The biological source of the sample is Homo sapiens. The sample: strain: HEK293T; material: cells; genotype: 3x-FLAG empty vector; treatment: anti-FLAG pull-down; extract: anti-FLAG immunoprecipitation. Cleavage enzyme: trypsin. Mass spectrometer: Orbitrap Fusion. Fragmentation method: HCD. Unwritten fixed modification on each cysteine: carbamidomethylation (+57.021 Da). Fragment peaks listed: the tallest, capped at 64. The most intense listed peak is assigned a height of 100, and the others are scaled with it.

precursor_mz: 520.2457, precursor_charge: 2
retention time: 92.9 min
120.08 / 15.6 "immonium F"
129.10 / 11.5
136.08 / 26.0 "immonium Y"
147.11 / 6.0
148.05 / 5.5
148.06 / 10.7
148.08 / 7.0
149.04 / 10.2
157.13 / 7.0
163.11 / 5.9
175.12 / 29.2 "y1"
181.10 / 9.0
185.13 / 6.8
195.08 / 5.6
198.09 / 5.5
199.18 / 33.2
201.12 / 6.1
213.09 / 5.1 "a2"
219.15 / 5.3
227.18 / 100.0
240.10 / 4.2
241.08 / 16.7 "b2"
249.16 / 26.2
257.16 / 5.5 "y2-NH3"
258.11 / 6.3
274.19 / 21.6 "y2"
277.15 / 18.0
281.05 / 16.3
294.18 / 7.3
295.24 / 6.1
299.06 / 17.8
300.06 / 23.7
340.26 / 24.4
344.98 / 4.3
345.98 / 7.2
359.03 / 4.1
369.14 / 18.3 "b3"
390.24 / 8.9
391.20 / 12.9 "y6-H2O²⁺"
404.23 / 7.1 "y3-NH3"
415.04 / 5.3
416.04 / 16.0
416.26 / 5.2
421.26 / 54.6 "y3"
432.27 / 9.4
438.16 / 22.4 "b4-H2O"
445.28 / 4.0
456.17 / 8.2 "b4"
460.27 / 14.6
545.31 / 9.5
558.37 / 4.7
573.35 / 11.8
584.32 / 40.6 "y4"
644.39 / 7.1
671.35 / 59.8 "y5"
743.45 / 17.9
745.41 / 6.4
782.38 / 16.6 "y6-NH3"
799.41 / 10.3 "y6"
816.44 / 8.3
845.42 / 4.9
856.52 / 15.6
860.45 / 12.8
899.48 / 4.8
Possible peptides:
1. [Gln->pyro-Glu]-QEQSYFVR (confident)
Elemental formula: C47H66N12O15
Calculated monoisotopic mass: 1038.4771 Da
Intensity explained: 39%
Backbone bonds with an ion: 6 of 7
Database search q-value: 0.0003
Precursor neutral mass: 1038.477 Da